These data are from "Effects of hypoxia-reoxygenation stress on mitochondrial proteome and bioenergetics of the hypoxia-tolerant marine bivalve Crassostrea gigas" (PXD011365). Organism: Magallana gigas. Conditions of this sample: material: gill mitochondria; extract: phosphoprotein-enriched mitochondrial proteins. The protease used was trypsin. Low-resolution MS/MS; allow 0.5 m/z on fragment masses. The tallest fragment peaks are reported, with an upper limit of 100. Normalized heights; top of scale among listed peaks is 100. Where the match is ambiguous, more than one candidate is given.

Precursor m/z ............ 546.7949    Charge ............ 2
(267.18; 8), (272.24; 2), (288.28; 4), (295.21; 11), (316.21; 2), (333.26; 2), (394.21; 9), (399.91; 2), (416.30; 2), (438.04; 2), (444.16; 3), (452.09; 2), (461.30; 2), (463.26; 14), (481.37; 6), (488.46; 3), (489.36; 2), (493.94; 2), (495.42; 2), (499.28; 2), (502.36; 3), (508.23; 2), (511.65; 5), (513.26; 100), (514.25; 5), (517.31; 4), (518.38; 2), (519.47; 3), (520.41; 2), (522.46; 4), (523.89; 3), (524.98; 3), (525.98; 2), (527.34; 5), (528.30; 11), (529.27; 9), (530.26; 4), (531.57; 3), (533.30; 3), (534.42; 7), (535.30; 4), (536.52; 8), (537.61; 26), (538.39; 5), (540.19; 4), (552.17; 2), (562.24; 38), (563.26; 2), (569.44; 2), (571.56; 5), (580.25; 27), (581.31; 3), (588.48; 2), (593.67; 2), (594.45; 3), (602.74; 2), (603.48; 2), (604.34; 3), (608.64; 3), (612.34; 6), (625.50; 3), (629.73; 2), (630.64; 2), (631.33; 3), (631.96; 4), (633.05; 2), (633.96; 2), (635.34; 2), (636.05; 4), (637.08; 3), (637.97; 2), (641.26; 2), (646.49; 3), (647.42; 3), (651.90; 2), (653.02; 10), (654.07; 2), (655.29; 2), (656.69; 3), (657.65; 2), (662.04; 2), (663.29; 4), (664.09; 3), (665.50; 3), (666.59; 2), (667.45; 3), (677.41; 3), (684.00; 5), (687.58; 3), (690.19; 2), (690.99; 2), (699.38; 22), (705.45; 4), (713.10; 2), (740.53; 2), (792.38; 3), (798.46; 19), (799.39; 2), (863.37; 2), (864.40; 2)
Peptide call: FFVSVPGSPR, probability 0.99
Modifications: none | Calculated monoisotopic mass: 1091.5764 Da | Bonds covered: 5 of 9 | Measured neutral mass: 1091.575 Da
Ions assigned:
ion	m/z
a2	267.18
b2	295.21
b3	394.21
b4-H2O	463.26
y5	513.26
y5 13C	514.25
precursor-H2O++	537.61
b5-H2O	562.24
b5-H2O 13C	563.26
b5	580.25
b5 13C	581.31
y6	612.34
b6	677.41
y7	699.38
y8	798.46
y8 13C	799.39